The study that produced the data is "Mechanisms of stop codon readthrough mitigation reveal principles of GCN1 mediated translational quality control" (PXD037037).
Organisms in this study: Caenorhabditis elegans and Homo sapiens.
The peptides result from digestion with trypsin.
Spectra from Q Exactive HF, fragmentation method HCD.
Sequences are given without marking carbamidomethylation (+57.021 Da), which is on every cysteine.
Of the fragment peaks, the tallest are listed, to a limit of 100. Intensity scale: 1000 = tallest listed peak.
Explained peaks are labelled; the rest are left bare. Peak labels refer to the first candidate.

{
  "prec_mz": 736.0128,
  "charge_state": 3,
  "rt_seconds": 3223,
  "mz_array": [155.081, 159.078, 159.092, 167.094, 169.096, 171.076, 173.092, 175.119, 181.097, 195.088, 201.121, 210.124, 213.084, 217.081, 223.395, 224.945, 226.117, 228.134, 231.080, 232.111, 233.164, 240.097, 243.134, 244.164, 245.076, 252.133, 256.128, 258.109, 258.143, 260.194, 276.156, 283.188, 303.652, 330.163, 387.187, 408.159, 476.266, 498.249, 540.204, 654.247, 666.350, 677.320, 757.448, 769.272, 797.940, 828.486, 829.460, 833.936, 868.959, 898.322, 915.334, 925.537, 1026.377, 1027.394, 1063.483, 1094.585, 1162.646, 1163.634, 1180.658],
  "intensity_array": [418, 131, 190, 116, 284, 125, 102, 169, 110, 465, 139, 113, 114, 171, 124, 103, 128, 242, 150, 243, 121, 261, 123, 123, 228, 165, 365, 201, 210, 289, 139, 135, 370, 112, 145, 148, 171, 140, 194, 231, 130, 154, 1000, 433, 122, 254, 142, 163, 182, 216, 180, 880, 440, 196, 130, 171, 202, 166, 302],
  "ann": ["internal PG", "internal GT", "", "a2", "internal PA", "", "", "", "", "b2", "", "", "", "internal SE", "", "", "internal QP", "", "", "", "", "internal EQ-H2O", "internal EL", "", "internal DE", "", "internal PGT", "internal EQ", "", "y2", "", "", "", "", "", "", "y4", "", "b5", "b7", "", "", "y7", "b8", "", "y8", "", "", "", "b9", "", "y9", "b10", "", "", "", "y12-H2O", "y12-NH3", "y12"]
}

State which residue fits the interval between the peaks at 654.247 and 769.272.
The gap is 115.025, which matches aspartate (D), residue mass 115.027.

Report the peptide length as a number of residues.
Its length is 22 residues.

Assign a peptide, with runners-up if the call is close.
GHSEEGGDEQPGTPAPALSELK, confident, 99%

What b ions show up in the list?
b2, b5, b7, b8, b9 and b10.

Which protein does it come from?
E3 ubiquitin-protein ligase RNFT2 (RNFT2, Q96EX2, Homo sapiens), residues 136 to 157.

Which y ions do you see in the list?
y2, y4, y7, y8, y9 and y12.